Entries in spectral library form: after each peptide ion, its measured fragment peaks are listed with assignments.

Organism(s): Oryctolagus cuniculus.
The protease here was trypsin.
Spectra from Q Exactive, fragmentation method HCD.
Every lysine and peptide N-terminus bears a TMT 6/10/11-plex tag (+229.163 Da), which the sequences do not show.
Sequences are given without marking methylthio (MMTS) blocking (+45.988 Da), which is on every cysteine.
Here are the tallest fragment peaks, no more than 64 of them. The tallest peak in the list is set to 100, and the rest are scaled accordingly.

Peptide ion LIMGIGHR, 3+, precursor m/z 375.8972
104.053 46 immonium M
110.071 28 immonium H
143.118 11
150.066 7
156.592 13 y(2)++
159.179 7
161.331 7
167.092 11 GH-CO internal
175.119 55 y(1)
195.087 25 GH internal
230.170 63 intact tag
241.646 8 y(4)++
244.165 7
274.128 7
295.150 11 y(2)-NH3
312.177 8 y(2)
315.259 29 a(1)
317.136 9
334.161 10
343.254 100 b(1)
352.172 9 y(3)-NH3
369.199 35 y(3)
428.342 9 a(2)
456.338 65 b(2)
521.228 8
539.304 30 y(5)
587.380 17 b(3)
641.701 8
644.401 22 b(4)
906.341 9
999.444 8
1001.205 8
1018.247 9
1073.486 8
1126.619 9
Match confidence: 99%

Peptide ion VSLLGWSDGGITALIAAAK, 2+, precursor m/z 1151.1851
159.092 6 immonium W
175.156 5
176.159 7
188.159 6
230.170 100 intact tag
244.108 3 GW internal
286.175 4 ITA internal
301.243 29 a(1)
317.110 3 SDGG internal
329.238 40 b(1)
376.275 44 y(1)
388.275 5 a(2)
398.261 5 b(2)-H2O
416.270 61 b(2)
447.312 42 y(2)
501.360 23 a(3)
511.345 11 b(3)-H2O
513.304 3
518.350 28 y(3)
529.354 61 b(3)
589.386 40 y(4)
601.326 4
602.277 4
614.443 8 a(4)
628.330 3
642.439 43 b(4)
699.460 33 b(5)
702.469 19 y(5)
708.388 5
715.360 3
790.130 3
815.553 15 y(6)
857.545 13 a(6)
885.537 15 b(6)
886.596 7 y(7)
972.569 7 b(7)
987.639 12 y(8)
1087.598 18 b(8)
1100.722 3 y(9)
1144.616 5 b(9)
1157.741 3 y(10)
1193.007 3
1201.640 13 b(10)
1214.762 12 y(11)
1286.727 4 a(11)
1314.720 6 b(11)
1329.785 6 y(12)
1397.754 3 b(12)-H2O
1415.763 6 b(12)
1416.819 12 y(13)
1486.802 7 b(13)
1561.536 3
1599.885 6 b(14)
1602.893 3 y(14)
1659.911 4 y(15)
1660.914 7 y(15) 13C
1712.962 4 b(15)
1783.997 5 b(16)
1784.968 4
1791.434 3
2144.220 4
2147.215 4
2153.189 4
2320.133 3
Match confidence: 99%

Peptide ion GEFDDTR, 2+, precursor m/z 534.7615
108.400 3
112.087 8 immonium R-NH3
115.087 5
116.071 9
120.081 5 immonium F
136.337 3
137.296 2
144.077 6
154.059 4
158.092 12 y(1)-NH3
169.656 3
175.119 26 y(1)
188.159 4
219.572 3
230.170 6 intact tag
232.140 9
235.319 3
258.155 4 y(2)-H2O
259.140 11 y(2)-NH3
276.166 100 y(2)
286.192 3
287.191 5 b(1)
388.239 8 a(2)
391.193 9 y(3)
416.234 15 b(2)
422.797 3
563.304 5 b(3)
678.330 17 b(4)
721.370 7
793.357 26 b(5)
866.407 4
910.389 6
912.393 6
933.741 4
Match confidence: 99%

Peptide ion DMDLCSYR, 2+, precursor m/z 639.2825
103.052 22
111.164 16
112.449 17
136.076 67 immonium Y
143.641 21
155.434 16
158.003 18
158.092 31 y(1)-NH3
175.119 100 y(1)
216.669 19
230.170 29 intact tag
233.285 18
248.181 21
307.037 19
321.154 35 y(2)-NH3
345.196 45 b(1)
387.749 21
396.163 21
406.959 21
545.891 21
549.320 24
591.263 68 b(3)
687.295 48 y(5)
704.347 39 b(4)
713.156 21
853.342 34 b(5)
933.358 29 y(7)
1120.427 50
Match confidence: 99%

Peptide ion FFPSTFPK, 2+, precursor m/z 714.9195
101.670 7
107.524 9
110.071 13
117.312 7
120.081 24 immonium F
143.798 8
173.149 11
175.156 11
228.605 12
230.170 100 intact tag
294.728 8
318.213 10
337.379 9
349.243 28 a(1)
376.275 10 y(1)
377.238 69 b(1)
473.329 81 y(2)
496.312 18 a(2)
524.306 40 b(2)
609.206 8
620.397 15 y(3)
645.451 9
652.290 8
675.363 8
809.439 13 b(5)
904.723 8
905.525 28 y(6)
956.506 9 b(6)
1086.259 9
1092.254 9
1272.688 11
1273.698 13
1407.586 9
Match confidence: 99%

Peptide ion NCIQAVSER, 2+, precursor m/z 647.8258
117.284 16
120.962 18
156.456 20
175.119 100 y(1)
230.170 62 intact tag
310.301 17
316.217 20 a(1)
344.212 35 b(1)
368.264 20
374.602 17
394.415 16
493.211 33 b(2)
606.293 27 b(3)
708.815 18
734.351 47 b(4)
785.829 19
805.389 55 b(5)
1137.511 29
1139.523 59
1183.342 21
1214.008 21
Match confidence: 99%